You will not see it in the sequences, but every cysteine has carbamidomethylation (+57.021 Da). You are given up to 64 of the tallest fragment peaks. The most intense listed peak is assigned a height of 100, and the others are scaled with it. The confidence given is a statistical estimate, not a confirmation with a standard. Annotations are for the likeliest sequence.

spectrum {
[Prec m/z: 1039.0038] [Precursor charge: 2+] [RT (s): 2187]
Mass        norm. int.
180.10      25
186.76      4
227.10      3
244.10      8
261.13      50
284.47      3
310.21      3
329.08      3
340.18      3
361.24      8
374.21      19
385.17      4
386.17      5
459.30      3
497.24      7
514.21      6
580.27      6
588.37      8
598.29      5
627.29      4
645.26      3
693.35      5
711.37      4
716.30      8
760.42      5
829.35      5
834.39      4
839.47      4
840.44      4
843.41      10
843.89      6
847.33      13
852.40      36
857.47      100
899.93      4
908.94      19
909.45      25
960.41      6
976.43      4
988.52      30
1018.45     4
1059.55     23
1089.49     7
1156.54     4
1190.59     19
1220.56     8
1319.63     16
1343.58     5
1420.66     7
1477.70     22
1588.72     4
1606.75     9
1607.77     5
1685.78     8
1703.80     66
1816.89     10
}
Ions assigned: y3+ +TIK 361.24; y5+ +NI 588.37; y7+ +GD 760.42; y8+ +P 857.47; y9+ +M 988.52; y10+ +A 1059.55; y11+ +M 1190.59; y12+ +E 1319.63; y13+ +T 1420.66; y14+ +G 1477.70; y15+ +E 1606.75; y16+ +P 1703.80; y16++ 852.40; y17+ +L 1816.89; y17++ 908.94; b2+ +IM(+15.99) 261.13; b3+ +L 374.21; b9+ 1018.45; b10+ +A 1089.49; y8-H2O+ 839.47; y8-NH3+ 840.44; y15-H2O+ 1588.72; y16-H2O+ 1685.78; y16-H2O++ 843.41; y16-NH3++ 843.89; y17-H2O++ 899.93; b11-CH4SO+ 1156.54; PE internal 227.10; PEGT internal 385.17; PGDNI internal 497.24; PEGTE internal 514.21; PGDNIT internal 598.29; y17++ isotope 909.45
What it could be:
1) IM(+15.99)LPEGTEMAMPGDNITIK (99%)
Modified residues: oxidation on M2
Chemical formula: C88H149N21O30S3
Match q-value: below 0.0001
Protein: Elongation factor Tu (tuf, A0A0D8FWX0)
Location: 343-361
Precursor neutral mass: 2075.993 Da
Peptide ends: one end was not made by the enzyme

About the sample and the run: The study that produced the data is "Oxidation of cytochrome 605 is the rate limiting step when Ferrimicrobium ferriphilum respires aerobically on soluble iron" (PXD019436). The biological material was derived from Ferrimicrobium acidiphilum DSM 19497. Experimental condition: strain: DSM 19497; material: cells. Proteins were proteolysed with trypsin. Mass spectrometer Orbitrap Fusion, fragmentation HCD.